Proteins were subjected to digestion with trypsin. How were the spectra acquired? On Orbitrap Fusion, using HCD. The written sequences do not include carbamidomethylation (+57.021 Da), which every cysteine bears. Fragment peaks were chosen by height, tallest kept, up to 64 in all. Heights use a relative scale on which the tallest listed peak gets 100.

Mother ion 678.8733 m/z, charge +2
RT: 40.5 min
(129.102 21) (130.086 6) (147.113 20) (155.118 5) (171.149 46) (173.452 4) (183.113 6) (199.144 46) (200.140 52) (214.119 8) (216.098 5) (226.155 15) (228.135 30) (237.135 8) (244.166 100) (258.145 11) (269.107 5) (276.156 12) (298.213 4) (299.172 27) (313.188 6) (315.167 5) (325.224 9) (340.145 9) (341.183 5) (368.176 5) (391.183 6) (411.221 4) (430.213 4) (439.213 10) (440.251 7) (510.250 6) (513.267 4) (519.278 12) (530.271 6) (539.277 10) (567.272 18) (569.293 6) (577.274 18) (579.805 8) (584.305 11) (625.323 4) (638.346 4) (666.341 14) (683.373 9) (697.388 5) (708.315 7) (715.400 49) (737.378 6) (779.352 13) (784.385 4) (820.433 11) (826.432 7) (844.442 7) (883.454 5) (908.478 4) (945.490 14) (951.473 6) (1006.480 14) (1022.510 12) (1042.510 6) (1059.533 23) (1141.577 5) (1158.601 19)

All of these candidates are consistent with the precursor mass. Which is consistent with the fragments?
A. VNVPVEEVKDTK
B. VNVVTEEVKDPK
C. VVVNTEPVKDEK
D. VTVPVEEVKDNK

Answer: C

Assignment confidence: 0.99
Peak identities: 129.102 = y1-H2O, 130.086 = y1-NH3, 147.113 = y1, 171.149 = a2, 199.144 = b2, 258.145 = y2-H2O, 276.156 = y2, 298.213 = b3, 313.188 = internal-VVN, 315.167 = internal-VNT, 325.224 = internal-PVK, 391.183 = y3, 440.251 = internal-PVKD, 519.278 = y4, 530.271 = y9++, 569.293 = internal-PVKDE, 579.805 = y10++, 625.323 = b6-NH3, 697.388 = y6-H2O, 715.400 = y6, 826.432 = y7-H2O, 844.442 = y7, 945.490 = y8, 1042.510 = y9-NH3, 1059.533 = y9, 1141.577 = y10-NH3, 1158.601 = y10